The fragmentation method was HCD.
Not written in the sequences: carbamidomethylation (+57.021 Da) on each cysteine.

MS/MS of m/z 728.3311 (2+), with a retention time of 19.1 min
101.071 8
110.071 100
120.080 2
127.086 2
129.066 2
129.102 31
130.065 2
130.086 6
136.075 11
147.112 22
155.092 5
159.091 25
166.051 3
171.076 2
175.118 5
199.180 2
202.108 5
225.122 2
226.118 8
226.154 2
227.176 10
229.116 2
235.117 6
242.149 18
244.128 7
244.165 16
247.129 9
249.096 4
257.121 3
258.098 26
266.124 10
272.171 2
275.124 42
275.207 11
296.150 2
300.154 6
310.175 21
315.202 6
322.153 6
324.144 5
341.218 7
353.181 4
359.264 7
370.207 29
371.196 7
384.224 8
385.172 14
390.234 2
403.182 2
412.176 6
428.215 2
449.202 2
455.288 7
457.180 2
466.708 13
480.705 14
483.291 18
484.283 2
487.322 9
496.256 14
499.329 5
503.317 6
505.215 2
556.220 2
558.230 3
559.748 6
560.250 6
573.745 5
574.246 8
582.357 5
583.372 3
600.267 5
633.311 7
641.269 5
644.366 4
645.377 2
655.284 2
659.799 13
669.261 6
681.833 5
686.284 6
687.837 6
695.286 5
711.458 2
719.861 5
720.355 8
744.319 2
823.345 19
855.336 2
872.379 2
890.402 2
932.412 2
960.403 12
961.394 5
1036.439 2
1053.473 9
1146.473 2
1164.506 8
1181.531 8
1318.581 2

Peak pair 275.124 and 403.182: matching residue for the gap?
A difference of 128.058 is observed; it matches glutamine (Q), residue mass 128.059.

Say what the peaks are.
147.112: y1 +K, 310.175: y2 +Y, 496.256: y3 +W, 633.311: y4 +H, 1053.473: y7 +YEQ, 1181.531: y8 +Q, 1318.581: y9 +H, 659.799: y9 2+, 275.124: b2 +HH, 403.182: b3 +Q, 695.286: b5 +YE, 823.345: b6 +Q, 412.176: b6 2+, 960.403: b7 +H, 480.705: b7 2+, 1146.473: b8 +W, 573.745: b8 2+, 129.102: y1-H2O, 130.086: y1-NH3, 1036.439: y7-NH3, 1164.506: y8-NH3, 385.172: b3-H2O, 247.129: a2, 932.412: a7, 266.124: int(HQ), 296.150: int(HW-CO), 324.144: int(HW), 558.230: int(HQYE), 101.071: imm. Q, 110.071: imm. H, 136.075: imm. Y, 159.091: imm. W

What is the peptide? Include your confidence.
HHQYEQHWYK
Confidence in the match: firm, 99%